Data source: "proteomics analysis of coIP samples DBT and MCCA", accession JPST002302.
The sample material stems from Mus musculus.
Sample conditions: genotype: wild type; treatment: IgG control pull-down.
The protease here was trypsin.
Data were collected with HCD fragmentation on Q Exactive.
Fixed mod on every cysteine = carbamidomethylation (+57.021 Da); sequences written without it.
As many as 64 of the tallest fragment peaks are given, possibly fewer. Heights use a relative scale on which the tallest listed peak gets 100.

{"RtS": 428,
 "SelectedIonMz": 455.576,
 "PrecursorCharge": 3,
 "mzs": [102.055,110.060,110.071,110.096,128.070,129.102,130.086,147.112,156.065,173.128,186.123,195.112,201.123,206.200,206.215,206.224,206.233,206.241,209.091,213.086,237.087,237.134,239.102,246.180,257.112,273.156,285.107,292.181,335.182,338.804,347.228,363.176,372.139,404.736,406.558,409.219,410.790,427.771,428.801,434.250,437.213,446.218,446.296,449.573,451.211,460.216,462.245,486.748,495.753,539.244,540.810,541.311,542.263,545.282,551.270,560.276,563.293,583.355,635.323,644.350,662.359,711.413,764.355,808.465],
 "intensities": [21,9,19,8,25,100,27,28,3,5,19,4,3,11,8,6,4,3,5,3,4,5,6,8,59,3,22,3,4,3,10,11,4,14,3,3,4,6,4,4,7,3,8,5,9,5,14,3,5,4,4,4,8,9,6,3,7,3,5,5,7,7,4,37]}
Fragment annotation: 147.112 = y1 +K, 246.180 = y2 +V, 347.228 = y3 +T, 446.296 = y4 +V, 583.355 = y5 +H, 292.181 = y5++, 711.413 = y7 +GA, 808.465 = y8 +P, 404.736 = y8++, 540.810 = y11++ +SGK, 156.065 = b1 +(+26)-E, 285.107 = b2 +E, 372.139 = b3 +S, 460.216 = b9++, 560.276 = b11++ +VT, 129.102 = y1-H2O, 130.086 = y1-NH3, 539.244 = b5-H2O, 764.355 = b8-H2O, 451.211 = b9-H2O++, 551.270 = b11-H2O++, 128.070 = a1, 257.112 = a2, 449.573 = p-H2O+++, 173.128 = int(VT-CO), 186.123 = int(GK), 201.123 = int(VT), 237.134 = int(HV), 273.156 = int(SGK), 363.176 = int(PGAH), 409.219 = int(AHVT), 462.245 = int(PGAHV), 563.293 = int(PGAHVT), 102.055 = immonium E, 110.071 = immonium H, 541.311 = y11++ 13C
Suggested sequence: (+26)-EESGKPGAHVTVK
Est. probability: 0.90
Theoretical neutral mass: 1363.7096 Da | Matched intensity: 77% | Bond coverage: 10 of 12 | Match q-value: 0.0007 | Source protein: Heterogeneous nuclear ribonucleoproteins A2/B1 (Hnrnpa2b1, O88569) | Protein's organism: Mus musculus | Neutral mass: 1363.706 Da | Order not fixed by the main ion series: G4-K5, G7-A8